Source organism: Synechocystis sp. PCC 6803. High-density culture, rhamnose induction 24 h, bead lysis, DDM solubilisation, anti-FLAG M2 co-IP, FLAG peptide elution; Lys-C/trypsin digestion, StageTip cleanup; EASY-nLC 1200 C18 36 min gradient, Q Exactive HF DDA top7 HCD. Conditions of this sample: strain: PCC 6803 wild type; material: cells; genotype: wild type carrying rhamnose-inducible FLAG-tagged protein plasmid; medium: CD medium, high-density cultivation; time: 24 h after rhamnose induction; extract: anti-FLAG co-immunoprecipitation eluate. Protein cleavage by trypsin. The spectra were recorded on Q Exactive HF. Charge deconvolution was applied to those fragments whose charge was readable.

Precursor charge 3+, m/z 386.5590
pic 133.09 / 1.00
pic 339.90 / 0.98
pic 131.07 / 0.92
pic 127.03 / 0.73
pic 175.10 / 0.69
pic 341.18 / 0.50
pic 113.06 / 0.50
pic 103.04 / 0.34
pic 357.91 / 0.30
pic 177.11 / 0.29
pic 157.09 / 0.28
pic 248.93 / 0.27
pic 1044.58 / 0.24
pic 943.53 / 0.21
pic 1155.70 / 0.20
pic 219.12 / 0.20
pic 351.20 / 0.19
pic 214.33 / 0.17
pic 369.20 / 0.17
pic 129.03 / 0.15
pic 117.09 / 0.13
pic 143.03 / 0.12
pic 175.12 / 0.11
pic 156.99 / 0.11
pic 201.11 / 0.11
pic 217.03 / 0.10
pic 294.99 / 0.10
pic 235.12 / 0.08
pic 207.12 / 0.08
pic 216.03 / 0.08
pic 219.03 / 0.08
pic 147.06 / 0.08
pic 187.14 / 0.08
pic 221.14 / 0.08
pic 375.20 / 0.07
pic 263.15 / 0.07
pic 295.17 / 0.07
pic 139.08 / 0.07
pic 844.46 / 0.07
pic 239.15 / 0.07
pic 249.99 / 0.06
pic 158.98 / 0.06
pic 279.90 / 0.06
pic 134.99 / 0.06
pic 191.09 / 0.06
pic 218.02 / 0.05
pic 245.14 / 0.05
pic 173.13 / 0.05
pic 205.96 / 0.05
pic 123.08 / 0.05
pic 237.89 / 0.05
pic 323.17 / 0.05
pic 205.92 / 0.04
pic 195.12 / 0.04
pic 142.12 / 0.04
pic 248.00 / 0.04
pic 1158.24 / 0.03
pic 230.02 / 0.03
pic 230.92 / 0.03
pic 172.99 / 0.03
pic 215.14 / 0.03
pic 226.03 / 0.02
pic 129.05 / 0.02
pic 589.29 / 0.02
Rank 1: LTVVRVDAER
How sure: fairly confident, 90%
Other candidates: none
Error: -1.1 ppm | Share of listed intensity explained: 8% | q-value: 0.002 | Species: Synechocystis sp.
Fragment ions:
m/z 175.12: y1
m/z 187.14: a2
m/z 215.14: b2
m/z 375.20: y3
m/z 589.29: y5
m/z 844.46: y7
m/z 943.53: y8
m/z 1044.58: y9